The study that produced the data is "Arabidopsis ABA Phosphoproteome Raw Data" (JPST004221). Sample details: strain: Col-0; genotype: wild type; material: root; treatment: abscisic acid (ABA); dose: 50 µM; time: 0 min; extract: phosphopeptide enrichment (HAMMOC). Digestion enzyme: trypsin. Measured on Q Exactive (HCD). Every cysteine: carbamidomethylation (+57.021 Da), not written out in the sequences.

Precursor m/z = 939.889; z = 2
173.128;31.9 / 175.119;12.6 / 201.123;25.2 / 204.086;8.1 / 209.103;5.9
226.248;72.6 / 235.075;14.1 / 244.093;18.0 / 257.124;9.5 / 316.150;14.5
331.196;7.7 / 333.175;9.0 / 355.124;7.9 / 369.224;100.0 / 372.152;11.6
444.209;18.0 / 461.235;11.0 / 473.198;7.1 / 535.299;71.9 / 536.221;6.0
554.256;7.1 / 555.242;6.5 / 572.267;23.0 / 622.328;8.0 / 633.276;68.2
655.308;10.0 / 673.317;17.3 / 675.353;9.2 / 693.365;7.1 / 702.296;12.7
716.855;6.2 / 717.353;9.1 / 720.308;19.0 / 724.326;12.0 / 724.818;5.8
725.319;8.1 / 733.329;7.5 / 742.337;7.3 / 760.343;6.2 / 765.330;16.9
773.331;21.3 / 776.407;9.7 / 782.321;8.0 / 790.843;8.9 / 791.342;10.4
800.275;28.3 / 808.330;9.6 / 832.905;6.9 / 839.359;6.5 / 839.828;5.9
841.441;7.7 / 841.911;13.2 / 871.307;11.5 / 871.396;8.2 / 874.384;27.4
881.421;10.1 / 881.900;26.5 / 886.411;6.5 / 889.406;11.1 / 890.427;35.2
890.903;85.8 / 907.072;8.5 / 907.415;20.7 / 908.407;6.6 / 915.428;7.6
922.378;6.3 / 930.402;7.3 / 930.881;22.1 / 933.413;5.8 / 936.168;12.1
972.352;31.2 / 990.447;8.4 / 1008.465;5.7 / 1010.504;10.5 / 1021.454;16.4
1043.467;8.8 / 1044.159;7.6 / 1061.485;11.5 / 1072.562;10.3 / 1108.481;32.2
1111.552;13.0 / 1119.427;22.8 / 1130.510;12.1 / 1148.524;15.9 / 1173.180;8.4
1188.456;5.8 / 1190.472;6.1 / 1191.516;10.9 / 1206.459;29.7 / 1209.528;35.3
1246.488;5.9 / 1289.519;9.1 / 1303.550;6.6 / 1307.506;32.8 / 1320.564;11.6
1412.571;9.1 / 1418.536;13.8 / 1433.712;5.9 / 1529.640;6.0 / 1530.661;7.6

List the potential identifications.
SLDQQTSFTAS(+79.97)PS(+79.97)PPR
Confidence in the match: probable, 95%

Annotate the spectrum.
173.128 [a(2)] | 175.119 [y(1)] | 201.123 [b(2)] | 244.093 [internal-DQ] | 257.124 [internal-QQ] | 316.150 [b(3)] | 369.224 [y(3)] | 372.152 [internal-DQQ] | 444.209 [b(4)] | 473.198 [internal-DQQT] | 535.299 [y(5)-H3PO4] | 536.221 [y(4)] | 554.256 [b(5)-H2O] | 555.242 [b(5)-NH3] | 572.267 [b(5)] | 633.276 [y(5)] | 655.308 [b(6)-H2O] | 673.317 [b(6)] | 702.296 [y(6)-H3PO4] | 733.329 [y(13)-H3PO4²⁺] | 742.337 [b(7)-H2O] | 760.343 [b(7)] | 773.331 [y(7)-H3PO4] | 782.321 [y(13)²⁺] | 790.843 [y(14)-H3PO4²⁺] | 791.342 [y(14)-H3PO4²⁺ isotope] | 800.275 [y(6)] | 839.828 [y(14)²⁺] | 871.307 [y(7)] | 874.384 [y(8)-H3PO4] | 889.406 [b(8)-H2O] | 890.903 [precursor-H3PO4²⁺] | 907.415 [b(8)] | 930.881 [precursor-H2O²⁺] | 972.352 [y(8)] | 990.447 [b(9)-H2O] | 1008.465 [b(9)] | 1021.454 [y(9)-H3PO4] | 1061.485 [b(10)-H2O] | 1108.481 [y(10)-H3PO4] | 1119.427 [y(9)] | 1148.524 [b(11)-H3PO4] | 1188.456 [y(10)-H2O] | 1206.459 [y(10)] | 1209.528 [y(11)-H3PO4] | 1246.488 [b(11)] | 1307.506 [y(11)] | 1412.571 [b(13)-H3PO4] | 1418.536 [y(12)-NH3]

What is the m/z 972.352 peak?
The peak at m/z 972.352 comes from y(8), that is, the last 8 residues (TASPSPPR), charge 1+.

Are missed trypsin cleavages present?
None were missed.